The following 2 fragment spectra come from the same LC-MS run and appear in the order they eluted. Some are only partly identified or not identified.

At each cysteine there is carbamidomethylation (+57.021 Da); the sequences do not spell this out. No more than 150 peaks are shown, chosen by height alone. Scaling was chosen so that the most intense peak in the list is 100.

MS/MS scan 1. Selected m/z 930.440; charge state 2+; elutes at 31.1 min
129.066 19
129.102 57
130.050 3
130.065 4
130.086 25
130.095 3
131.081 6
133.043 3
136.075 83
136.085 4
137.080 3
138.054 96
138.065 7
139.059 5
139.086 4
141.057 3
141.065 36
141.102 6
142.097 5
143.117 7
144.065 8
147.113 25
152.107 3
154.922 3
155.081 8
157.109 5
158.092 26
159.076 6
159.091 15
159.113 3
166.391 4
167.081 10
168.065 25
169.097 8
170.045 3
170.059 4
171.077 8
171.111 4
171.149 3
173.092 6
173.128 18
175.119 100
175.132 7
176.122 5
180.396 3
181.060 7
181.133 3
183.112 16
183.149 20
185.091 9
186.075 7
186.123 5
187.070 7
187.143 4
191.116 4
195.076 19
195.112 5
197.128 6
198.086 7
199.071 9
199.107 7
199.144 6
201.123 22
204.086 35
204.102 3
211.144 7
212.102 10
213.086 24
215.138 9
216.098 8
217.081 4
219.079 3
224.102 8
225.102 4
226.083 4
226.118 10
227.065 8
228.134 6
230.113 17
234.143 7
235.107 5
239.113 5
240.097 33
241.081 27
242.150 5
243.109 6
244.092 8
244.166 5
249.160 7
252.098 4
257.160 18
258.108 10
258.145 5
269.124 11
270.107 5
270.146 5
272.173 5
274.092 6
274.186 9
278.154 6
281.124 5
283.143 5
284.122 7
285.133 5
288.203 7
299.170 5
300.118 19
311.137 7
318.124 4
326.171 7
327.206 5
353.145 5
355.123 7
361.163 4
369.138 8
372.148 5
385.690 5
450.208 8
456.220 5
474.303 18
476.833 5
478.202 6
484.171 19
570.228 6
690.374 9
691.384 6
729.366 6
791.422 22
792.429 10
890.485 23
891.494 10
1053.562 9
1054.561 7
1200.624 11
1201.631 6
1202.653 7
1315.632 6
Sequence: GTQEQDFYVTSETVVR with an M+1 precursor (confidence 0.85); else anything else (confidence 0.15)
Peak annotations:
- y1, 175.119
- y2, 274.186
- y4, 474.303
- y6, 690.374
- y7, 791.422
- y8, 890.485
- y9, 1053.562
- y10, 1200.624
- y11, 1315.632
- b2, 159.076
- y1-H2O, 157.109
- y1-NH3, 158.092
- y2-NH3, 257.160
- b2-H2O, 141.065
- b3-H2O, 269.124
- b3-NH3, 270.107
- a2, 131.081
- immonium Y, 136.075
- immonium Y M+1, 137.080
- y1 M+1, 176.122
- y6 M+1, 691.384
- y7 M+1, 792.429
- y8 M+1, 891.494
- y9 M+1, 1054.561
- y10 M+1, 1201.631

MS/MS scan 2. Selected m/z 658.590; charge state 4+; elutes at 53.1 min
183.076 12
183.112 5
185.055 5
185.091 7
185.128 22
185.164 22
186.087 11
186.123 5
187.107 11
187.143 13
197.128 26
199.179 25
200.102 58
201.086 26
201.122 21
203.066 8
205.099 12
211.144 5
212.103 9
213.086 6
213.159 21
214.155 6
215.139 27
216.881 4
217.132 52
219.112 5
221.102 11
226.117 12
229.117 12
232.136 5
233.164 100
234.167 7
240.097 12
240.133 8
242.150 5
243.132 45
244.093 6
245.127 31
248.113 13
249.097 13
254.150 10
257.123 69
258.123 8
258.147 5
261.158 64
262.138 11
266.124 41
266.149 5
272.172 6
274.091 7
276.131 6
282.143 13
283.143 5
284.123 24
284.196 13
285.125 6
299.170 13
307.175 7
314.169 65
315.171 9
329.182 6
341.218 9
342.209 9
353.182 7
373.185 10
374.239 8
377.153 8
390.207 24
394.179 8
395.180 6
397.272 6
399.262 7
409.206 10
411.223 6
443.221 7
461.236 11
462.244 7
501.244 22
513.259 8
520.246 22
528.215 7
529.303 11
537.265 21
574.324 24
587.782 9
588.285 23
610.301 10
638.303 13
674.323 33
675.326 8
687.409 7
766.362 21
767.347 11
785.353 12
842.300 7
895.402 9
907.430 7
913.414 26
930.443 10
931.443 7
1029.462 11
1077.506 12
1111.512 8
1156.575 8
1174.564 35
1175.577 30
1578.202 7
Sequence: LFLEALVDSVAQ[Deamidated]GIPFQQHQFDK (confidence 0.80); else LFLEALVDSVAQGIPFQQHQFDK with an M+1 precursor (confidence 0.20)
Peak annotations, taking the likeliest candidate:
- y2, 262.138
- y3, 409.206
- y4, 537.265
- y5, 674.323
- y7, 930.443
- y8, 1077.506
- y9, 1174.564
- y9 2+, 587.782
- b2, 261.158
- b3, 374.239
- b5, 574.324
- b6, 687.409
- y6-NH3, 785.353
- y7-NH3, 913.414
- a2, 233.164
- int. ALV, 284.196
- int. LEA, 314.169
- int. PFQ, 373.185
- int. QQH, 394.179
- int. FLEA, 461.236
- int. PFQQ, 501.244
- int. HQFD, 528.215
- int. PFQQH, 638.303
- int. PFQQHQ, 766.362
- a2 M+1, 234.167
- int. LEA M+1, 315.171
- int. FLEA M+1, 462.244
- y5 M+1, 675.326
- y7 M+1, 931.443
- y9 M+1, 1175.577

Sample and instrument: Species sampled: Homo sapiens. Proteolysis: trypsin. How were the ions fragmented? By HCD.